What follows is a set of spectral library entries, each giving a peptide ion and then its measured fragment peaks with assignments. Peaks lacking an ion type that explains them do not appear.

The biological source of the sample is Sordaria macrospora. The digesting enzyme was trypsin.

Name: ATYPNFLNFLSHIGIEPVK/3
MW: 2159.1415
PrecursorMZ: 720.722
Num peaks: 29
155.078 13 b2-H2O
169.133 14 internal PV-CO
173.092 25 b2
184.108 5 internal PN-CO
197.129 10 internal PV
212.102 76 internal PN
225.098 5 internal SH
318.143 43 b3-H2O
338.180 5 internal LSH
343.234 100 y3
359.171 72 internal PNF
375.203 17 internal NFL
454.267 9 y4-H2O
472.267 28 y4
586.299 8 internal PNFLN
642.381 86 y6
725.417 6 y13-NH3 2+
733.363 10 internal PNFLNF
755.461 38 y7
807.447 16 y14 2+
864.473 9 y15 2+
892.519 43 y8
912.998 25 y16 2+
979.555 90 y9
1092.629 44 y10
1239.689 39 y11
1336.723 9 y12-NH3
1353.749 34 y12
1807.967 16 y16-NH3
Reliability: 0.99

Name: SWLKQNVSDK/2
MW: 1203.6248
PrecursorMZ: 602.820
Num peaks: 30
84.081 14 immonium K-NH3
86.097 5 immonium L/I
129.102 42 y1-H2O
130.086 11 y1-NH3
147.113 21 y1
159.091 3 immonium W
242.186 14 internal LK
246.124 71 a2
262.140 15 y2
274.118 100 b2
342.176 3 internal QNV
349.172 23 y3
387.203 7 b3
409.723 8 y7 2+
448.242 7 y4
466.263 15 y8 2+
559.304 11 y9 2+
562.281 13 y5
643.353 4 b5
672.330 14 y6-H2O
673.315 17 y6-NH3
690.342 41 y6
757.397 6 b6
800.430 5 y7-H2O
818.437 69 y7
856.466 7 b7
914.496 2 y8-NH3
931.520 71 y8
943.502 2 b8
1058.526 3 b9
Reliability: 0.99

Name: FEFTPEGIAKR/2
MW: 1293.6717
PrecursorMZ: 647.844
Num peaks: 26
120.081 30 immonium F
175.119 6 y1
227.103 1 internal PE
249.123 38 a2
277.118 46 b2
374.251 3 y3
385.729 20 y7 2+
424.187 11 b3
436.253 5 y8 2+
497.239 2 a4
500.784 5 y9-H2O 2+
507.223 3 b4-H2O
509.785 4 y9 2+
525.236 5 b4
544.356 11 y5
565.302 3 y10-H2O 2+
574.312 2 y10 2+
596.344 1 internal PEGIAK
638.839 3 prec-H2O 2+
673.401 5 y6
753.430 2 y7-NH3
770.452 100 y7
871.498 19 y8
1000.553 3 y9-H2O
1018.569 29 y9
1147.612 3 y10
Reliability: 0.99

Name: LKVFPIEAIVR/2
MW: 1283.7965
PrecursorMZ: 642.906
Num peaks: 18
102.055 5 immonium E
120.081 37 immonium F
175.119 9 y1
225.160 1 b2-NH3
242.186 28 b2
323.243 5 b3-H2O
341.255 22 b3
375.238 7 internal KVF
458.308 8 y4
460.327 3 a4
488.322 7 b4
585.379 2 b5
586.362 8 y10 2+
587.353 3 y5
700.437 3 y6
797.487 100 y7
944.560 76 y8
1043.622 86 y9
Reliability: 0.99

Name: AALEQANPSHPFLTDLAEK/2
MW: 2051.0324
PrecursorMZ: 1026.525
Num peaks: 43
143.080 5 b2
147.113 13 y1
240.098 7 internal EQ-H2O
243.134 14 internal LE
256.165 19 b3
258.110 6 internal EQ
258.146 14 y2-H2O
276.155 15 y2
347.192 23 y3
357.214 6 a4
371.193 9 internal LEQ
385.208 18 b4
442.229 7 internal ALEQ
460.276 32 y4
513.266 13 b5
574.285 6 internal PFLTD
575.300 14 y5
584.304 24 b6
676.349 20 y6
681.323 13 b7-NH3
698.346 19 b7
789.439 6 y7
936.500 6 y8
991.494 19 a10
1001.482 14 b10-H2O
1018.017 11 prec-NH3 2+
1019.491 32 b10
1033.556 100 y9
1170.619 19 y10
1257.650 8 y11
1258.653 8 y11 iso1
1263.614 6 b12
1264.617 6 b12 iso1
1337.678 11 y12-NH3
1354.709 95 y12
1376.698 8 b13
1451.717 15 y13-NH3
1468.752 12 y13
1522.762 6 y14-NH3
1592.776 18 b15
1650.805 21 y15-NH3
1779.871 8 y16-NH3
1905.924 11 b18
Reliability: 0.99

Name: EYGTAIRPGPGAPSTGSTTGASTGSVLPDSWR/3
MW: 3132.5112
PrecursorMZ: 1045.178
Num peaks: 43
265.119 8 a2
275.103 3 b2-H2O
380.191 6 internal PGPGA
433.170 3 b4-H2O
448.230 31 y3
486.196 4 internal PDSW
504.207 7 b5-H2O
563.256 4 y4
643.286 6 y5-NH3
660.309 100 y5
773.394 70 y6
791.403 45 b7
872.464 22 y7
945.469 5 b9
959.492 27 y8
965.475 6 b21 2+
1016.513 73 y9
1099.551 4 b11
1100.537 3 y10-NH3
1117.559 46 y10
1142.597 17 a12
1152.578 27 b12-H2O
1170.597 40 b12
1172.049 7 y25 2+
1172.571 10 b26-NH3 2+
1186.570 5 y11-H2O
1204.592 62 y11
1250.105 4 y26 2+
1250.620 11 b13-NH3
1275.625 21 y12
1332.656 47 y13
1354.675 5 b14
1433.702 24 y14
1455.729 5 b15
1534.727 4 y15
1599.778 5 b17
1621.754 3 y16
1678.773 7 y17
1801.843 6 b19
1840.876 3 b20-H2O
1911.903 5 b21-H2O
1929.907 4 b21
1963.908 14 y20
Reliability: 0.99